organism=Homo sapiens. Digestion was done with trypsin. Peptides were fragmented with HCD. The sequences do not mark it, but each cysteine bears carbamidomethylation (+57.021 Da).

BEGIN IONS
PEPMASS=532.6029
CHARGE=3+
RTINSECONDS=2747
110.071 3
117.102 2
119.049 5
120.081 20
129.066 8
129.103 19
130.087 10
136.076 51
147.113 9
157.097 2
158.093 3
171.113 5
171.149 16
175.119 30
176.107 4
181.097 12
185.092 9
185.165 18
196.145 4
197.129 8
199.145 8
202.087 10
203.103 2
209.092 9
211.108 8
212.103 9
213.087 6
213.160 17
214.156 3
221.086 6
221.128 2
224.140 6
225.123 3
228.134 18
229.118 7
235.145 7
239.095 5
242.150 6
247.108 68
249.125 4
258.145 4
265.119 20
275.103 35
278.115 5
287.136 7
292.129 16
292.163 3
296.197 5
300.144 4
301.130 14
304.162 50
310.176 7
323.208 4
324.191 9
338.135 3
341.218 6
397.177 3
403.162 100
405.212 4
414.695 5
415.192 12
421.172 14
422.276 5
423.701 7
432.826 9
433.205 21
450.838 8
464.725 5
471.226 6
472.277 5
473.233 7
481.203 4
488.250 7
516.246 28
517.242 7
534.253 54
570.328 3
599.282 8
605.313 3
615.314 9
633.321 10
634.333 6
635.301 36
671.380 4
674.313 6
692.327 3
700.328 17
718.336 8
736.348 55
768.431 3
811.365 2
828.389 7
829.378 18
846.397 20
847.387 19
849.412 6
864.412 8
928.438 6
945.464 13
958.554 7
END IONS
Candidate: EYQLVVQTTTEER
Reliability: 0.99
Formula: C68H110N18O26
Monoisotopic mass: 1594.7839 Da
Mass error: +1.9 ppm
Intensity explained: 61%
Bond coverage: 9 of 12
Observed mass: 1594.787 Da
Order not shown by the fragments: E1-Q3
Annotated peaks:
Imm-Y: 136.076
y1-NH3: 158.093
internal-VV-CO: 171.149
y1: 175.119
internal-TT-H2O: 185.092
internal-LV-CO: 185.165
internal-VV: 199.145
internal-TT: 203.103
internal-LV: 213.160
internal-QL-CO: 214.156
internal-VQ: 228.134
internal-QL: 242.150
a2: 265.119
b2-H2O: 275.103
y2-NH3: 287.136
internal-YQ: 292.129
y2: 304.162
internal-QLV: 341.218
b3-H2O: 403.162
internal-YQL: 405.212
y3-H2O: 415.192
b3: 421.172
y7-H2O++: 423.701
y3: 433.205
y8-H2O++: 473.233
b4-H2O: 516.246
b4: 534.253
b5-H2O: 615.314
b5: 633.321
y5: 635.301
y6-H2O: 718.336
y6: 736.348
y7-H2O: 846.397
y7-NH3: 847.387
y7: 864.412
y8-H2O: 945.464